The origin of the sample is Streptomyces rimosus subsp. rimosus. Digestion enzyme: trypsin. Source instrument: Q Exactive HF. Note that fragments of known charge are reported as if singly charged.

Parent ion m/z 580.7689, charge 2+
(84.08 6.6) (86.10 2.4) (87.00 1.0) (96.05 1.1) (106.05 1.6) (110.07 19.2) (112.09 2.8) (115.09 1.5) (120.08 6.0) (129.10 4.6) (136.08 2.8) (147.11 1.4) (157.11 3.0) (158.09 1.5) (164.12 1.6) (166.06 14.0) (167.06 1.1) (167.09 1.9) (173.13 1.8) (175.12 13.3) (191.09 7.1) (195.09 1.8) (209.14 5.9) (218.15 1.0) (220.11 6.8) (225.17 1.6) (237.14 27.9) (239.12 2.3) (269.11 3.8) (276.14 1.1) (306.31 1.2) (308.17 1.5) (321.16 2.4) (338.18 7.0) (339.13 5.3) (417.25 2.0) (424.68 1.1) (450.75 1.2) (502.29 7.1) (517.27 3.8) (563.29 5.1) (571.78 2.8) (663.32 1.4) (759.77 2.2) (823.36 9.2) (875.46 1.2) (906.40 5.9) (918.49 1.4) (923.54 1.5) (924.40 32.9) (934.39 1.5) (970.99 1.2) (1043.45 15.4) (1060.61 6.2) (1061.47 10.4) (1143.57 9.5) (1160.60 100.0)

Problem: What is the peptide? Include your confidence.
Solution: VHTC[Carbamidomethyl]GVC[Carbamidomethyl]ATR, probability 0.99

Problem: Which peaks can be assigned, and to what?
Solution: y8 924.40 | b2 237.14 | immonium H 110.07 | y9-H2O 1043.45 | y1 175.12 | y9 1061.47 | y7 823.36 | b3 338.18 | y8-H2O 906.40 | a2 209.14 | y1-H2O 157.11 | immonium R-NH3 112.09 | y1-NH3 158.09 | y6 663.32

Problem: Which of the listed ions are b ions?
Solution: b2 and b3.

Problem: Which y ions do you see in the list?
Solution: y1, y6, y7, y8 and y9.

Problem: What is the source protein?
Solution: Uncharacterized protein (SRIMR7_23545, A0ABY3Z498), residues 42 to 51.